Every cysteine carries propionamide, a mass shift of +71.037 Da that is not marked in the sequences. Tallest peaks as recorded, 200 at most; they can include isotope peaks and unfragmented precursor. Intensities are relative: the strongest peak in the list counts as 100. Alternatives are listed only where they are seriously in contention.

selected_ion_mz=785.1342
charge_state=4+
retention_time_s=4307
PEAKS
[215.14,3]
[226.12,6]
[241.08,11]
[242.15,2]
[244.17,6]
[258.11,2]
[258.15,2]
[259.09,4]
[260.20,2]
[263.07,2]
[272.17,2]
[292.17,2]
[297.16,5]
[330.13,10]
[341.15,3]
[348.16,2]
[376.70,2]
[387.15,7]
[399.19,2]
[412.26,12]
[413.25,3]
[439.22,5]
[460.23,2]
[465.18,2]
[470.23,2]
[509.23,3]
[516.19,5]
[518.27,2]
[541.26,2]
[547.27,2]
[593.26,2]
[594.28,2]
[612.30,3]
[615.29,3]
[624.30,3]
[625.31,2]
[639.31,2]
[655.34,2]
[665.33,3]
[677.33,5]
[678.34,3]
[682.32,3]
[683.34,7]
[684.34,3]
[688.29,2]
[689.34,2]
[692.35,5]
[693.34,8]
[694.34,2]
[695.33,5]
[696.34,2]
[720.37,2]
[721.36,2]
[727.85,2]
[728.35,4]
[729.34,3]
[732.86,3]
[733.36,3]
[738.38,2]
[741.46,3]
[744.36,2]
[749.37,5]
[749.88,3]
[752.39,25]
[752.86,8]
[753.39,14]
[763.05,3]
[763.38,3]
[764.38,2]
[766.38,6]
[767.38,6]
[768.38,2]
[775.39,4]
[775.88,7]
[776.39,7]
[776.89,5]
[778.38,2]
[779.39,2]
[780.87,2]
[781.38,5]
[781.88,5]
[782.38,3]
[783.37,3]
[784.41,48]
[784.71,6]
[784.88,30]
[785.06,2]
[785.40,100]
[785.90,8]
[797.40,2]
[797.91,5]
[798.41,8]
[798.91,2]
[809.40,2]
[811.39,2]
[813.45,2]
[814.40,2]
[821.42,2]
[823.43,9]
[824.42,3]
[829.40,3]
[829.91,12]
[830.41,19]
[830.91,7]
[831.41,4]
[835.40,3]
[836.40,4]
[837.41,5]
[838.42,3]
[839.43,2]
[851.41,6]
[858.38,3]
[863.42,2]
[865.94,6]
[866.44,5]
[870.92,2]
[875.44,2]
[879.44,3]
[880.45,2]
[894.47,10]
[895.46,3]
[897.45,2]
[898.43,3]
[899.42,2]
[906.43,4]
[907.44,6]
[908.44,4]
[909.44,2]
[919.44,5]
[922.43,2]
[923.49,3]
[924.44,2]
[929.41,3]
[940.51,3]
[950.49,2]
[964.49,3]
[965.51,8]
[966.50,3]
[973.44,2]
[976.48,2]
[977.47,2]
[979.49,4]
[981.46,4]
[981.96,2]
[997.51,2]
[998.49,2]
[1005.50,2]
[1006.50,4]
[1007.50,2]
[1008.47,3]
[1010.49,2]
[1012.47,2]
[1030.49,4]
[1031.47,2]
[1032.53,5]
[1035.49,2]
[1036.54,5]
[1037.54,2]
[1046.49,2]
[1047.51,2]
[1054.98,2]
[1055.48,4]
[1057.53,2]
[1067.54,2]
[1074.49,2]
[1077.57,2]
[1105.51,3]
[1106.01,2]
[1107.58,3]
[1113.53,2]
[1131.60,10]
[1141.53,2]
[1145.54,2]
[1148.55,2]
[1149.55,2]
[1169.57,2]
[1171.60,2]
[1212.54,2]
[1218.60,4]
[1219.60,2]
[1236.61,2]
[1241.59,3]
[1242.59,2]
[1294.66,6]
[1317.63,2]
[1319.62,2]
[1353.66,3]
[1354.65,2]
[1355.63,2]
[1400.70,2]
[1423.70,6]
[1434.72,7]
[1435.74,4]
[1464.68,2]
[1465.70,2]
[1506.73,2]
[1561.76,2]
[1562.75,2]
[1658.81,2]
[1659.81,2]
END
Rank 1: [Acetyl]-SEAGEATTTTTTTLPQAPTEAAAAAPQDPAPK
Conf.: 0.90
Explained intensity: 22%
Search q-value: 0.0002
Species: Homo sapiens
Labelled peaks: 241.08 b2-H2O, 244.17 y2, 258.11 internal EAG, 259.09 b2, 297.16 internal PQA, 330.13 b3, 341.15 internal PQD, 376.70 y7++, 387.15 b4, 399.19 internal APTE, 412.26 y4, 439.22 y9-NH3++, 470.23 internal PTEAA, 509.23 internal PQDPA, 516.19 b5, 541.26 internal PTEAAA, 624.30 internal PQAPTE, 625.31 internal PQAPTE 13C, 655.34 y6, 752.39 y7, 753.39 y16++, 780.87 parent-NH3++++, 823.43 y8, 865.94 y18++, 866.44 y18++ 13C, 894.47 y9, 964.49 y20-NH3++, 965.51 y10, 1036.54 y11, 1107.58 y12, 1218.60 y13-H2O, 1236.61 y13, 1434.72 y15, 1435.74 y15 13C

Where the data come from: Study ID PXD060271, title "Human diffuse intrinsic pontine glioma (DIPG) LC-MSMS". The sample was taken from Homo sapiens. Protease used: trypsin. Instrument used: Q Exactive HF. Fragmentation used: HCD.